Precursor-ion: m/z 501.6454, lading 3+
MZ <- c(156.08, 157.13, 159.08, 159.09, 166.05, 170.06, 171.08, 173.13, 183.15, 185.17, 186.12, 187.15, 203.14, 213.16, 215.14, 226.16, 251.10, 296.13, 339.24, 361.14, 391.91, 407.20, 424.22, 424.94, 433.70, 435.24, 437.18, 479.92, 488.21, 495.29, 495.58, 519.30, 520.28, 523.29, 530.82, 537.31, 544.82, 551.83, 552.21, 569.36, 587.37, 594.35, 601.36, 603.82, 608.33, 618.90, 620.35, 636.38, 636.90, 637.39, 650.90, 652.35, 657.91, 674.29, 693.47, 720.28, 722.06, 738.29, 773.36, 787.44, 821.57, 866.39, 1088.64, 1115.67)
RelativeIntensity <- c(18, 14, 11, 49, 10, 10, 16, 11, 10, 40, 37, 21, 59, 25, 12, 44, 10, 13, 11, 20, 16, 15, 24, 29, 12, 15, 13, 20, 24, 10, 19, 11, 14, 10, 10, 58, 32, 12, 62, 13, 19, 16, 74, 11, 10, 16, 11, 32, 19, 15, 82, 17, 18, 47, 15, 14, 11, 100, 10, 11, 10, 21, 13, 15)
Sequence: GKFM[Oxidation]KPGKVVLVLA
Confidence: good
Monoisotopic mass: 1501.9054 Da
Explained intensity: 22%
Cleavages seen: 6 of 13
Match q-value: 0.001
Source protein: Large ribosomal subunit protein eL27 (RPL27, P61353)
Protein's organism: Homo sapiens
Ion assignments: b12++ at 650.90, b11++ at 601.36, y2 at 203.14, b2 at 186.12, b10++ at 544.82, b10 at 1088.64, b5 at 608.33, b9++ at 495.29

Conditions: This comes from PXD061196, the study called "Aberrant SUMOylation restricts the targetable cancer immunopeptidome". Sample species: Homo sapiens. The sample: strain: Karpas-1106P; material: cells (cell line); health: primary mediastinal large B-cell lymphoma; extract: HLA class-I bound peptides (W6/32 immunopurification). Measurement was carried out with no protease digestion. Acquired on Q Exactive with HCD.